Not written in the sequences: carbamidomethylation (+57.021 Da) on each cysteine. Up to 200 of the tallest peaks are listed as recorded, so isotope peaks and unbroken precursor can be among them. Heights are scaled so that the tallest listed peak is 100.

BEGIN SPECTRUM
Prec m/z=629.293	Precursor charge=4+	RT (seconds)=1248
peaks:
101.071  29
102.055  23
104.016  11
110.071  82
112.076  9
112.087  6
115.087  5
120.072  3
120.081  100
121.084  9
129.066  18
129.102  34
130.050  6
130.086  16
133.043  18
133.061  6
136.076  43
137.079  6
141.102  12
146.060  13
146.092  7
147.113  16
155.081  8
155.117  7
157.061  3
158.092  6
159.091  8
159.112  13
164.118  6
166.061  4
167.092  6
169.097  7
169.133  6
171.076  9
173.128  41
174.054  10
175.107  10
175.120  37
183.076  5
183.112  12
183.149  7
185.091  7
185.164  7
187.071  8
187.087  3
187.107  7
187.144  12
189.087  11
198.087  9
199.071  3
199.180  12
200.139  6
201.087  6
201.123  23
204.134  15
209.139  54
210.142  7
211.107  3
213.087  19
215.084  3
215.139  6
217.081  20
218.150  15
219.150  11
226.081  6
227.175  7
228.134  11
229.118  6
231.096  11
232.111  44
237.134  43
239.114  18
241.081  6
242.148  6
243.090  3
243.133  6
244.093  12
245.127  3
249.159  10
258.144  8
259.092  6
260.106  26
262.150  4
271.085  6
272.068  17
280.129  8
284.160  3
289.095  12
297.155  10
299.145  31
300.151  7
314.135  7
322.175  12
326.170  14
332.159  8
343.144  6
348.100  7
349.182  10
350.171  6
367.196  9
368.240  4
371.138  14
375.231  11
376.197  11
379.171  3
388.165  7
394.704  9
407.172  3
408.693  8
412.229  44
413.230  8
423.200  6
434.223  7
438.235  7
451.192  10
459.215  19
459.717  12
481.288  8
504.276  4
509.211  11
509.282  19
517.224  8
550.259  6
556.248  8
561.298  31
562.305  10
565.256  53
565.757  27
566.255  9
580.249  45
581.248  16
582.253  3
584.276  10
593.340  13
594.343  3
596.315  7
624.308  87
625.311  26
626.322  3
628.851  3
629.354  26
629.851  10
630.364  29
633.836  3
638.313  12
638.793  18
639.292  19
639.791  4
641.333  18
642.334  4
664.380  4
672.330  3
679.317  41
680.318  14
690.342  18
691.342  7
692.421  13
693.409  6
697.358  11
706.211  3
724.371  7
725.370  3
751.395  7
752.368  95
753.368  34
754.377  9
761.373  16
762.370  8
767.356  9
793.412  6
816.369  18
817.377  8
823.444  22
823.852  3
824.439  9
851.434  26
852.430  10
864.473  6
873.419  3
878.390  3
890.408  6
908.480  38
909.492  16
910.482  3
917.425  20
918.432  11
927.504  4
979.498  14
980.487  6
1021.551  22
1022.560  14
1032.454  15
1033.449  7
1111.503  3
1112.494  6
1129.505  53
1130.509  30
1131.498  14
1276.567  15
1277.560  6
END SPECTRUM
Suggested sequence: (fo)-GGRPLDQVQCVFPDTHVACSSR
Chance of being right: 80%
Precursor neutral mass: 2513.143 Da
Peak assignments: immonium Q at 101.071, immonium H at 110.071, immonium R-NH3 at 112.087, immonium F at 120.081, immonium F isotope at 121.084, immonium C(cam) at 133.043, y1-NH3 at 158.092, y1 at 175.120, int PD-CO at 185.091, int DT-CO at 189.087, int DT-H2O at 199.071, int QV-CO at 200.139, int LD-CO at 201.123, int HV-CO at 209.139, int HV-CO isotope at 210.142, int PD at 213.087, int DT at 217.081, int QV at 228.134, int LD at 229.118, int CV-CO at 232.111, int HV at 237.134, int TH at 239.114, int DQ at 244.093, y2-NH3 at 245.127, int CV at 260.106, y2 at 262.150, int QC at 289.095, b3 at 299.145, b3 isotope at 300.151, int PDT at 314.135, int PLD at 326.170, y3-NH3 at 332.159, y3 at 349.182, b4-NH3 at 379.171, int VQC at 388.165, int CVF at 407.172, y7++ at 408.693, int PDTH at 451.192, y8++ at 459.215, y8++ isotope at 459.717, a5 at 481.288, y4 at 509.211, b5 at 509.282, int PDTHV at 550.259, y10-H2O++ at 556.248, y10++ at 565.256, y10++ isotope at 565.757, y10++ 2nd isotope at 566.255, y5 at 580.249, y5 isotope at 581.248, y5 2nd isotope at 582.253, a6 at 596.315, b6 at 624.308, b6 isotope at 625.311, y11++ at 638.793, y11++ isotope at 639.292, y11++ 2nd isotope at 639.791, y6 at 679.317, y6 isotope at 680.318, a7 at 724.371, a7 isotope at 725.370, b7 at 752.368, b7 isotope at 753.368, b7 2nd isotope at 754.377, y7 at 816.369, y7 isotope at 817.377, a8 at 823.444, y14-NH3++ at 823.852, b8 at 851.434, b8 isotope at 852.430, y8 at 917.425, y8 isotope at 918.432, b9 at 979.498, y9 at 1032.454, y9 isotope at 1033.449, y10-H2O at 1111.503, y10 at 1129.505, y10 isotope at 1130.509, y11 at 1276.567, y11 isotope at 1277.560

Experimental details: Sample: Mus musculus. The enzyme used for digestion was trypsin. Which instrument and fragmentation? Q Exactive HF and HCD.